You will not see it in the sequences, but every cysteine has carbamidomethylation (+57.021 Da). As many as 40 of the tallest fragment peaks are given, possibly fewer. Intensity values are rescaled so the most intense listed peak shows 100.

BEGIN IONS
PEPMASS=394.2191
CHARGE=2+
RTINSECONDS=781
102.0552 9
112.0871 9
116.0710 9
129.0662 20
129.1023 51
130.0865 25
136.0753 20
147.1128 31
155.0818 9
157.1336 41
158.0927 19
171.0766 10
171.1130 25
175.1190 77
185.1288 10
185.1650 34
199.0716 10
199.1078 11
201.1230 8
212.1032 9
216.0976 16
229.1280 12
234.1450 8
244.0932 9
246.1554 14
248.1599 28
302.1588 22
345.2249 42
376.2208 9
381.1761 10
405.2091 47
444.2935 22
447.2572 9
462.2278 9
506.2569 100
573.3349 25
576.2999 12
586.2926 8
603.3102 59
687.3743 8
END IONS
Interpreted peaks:
- 175.12: y1 +R
- 405.21: y3 +TE
- 506.26: y4 +T
- 603.31: y5 +P
- 302.16: y5(2+)
- 185.13: b2 +LA
- 158.09: y1-NH3
- 157.13: a2
- 171.11: int(PT-CO)
- 199.11: int(PT)
- 102.06: imm. E
- 112.09: imm. R-NH3
Ranked matches:
#1 LAPTTER: 95%
PTMs: none | Formula: C33H58N10O12 | Monoisotopic mass: 786.4236 Da | Precursor mass error: +0.1 ppm | Bonds covered: 4 of 6 | Source protein: LD12305p (Dmel\CG4115, Q9VGA3)
Apparently also in the isolation window: TNEVVAR, 2+, precursor 394.72. Ions: b2 216.10, y2 246.16, y3 345.22, y4 444.29, y5 573.33, y6 687.37

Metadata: Sample species: Drosophila melanogaster. Recorded for this sample: extract: affinity pull-down. Enzyme used for proteolysis: trypsin. The measurements used Q Exactive as the mass spectrometer and HCD for fragmentation.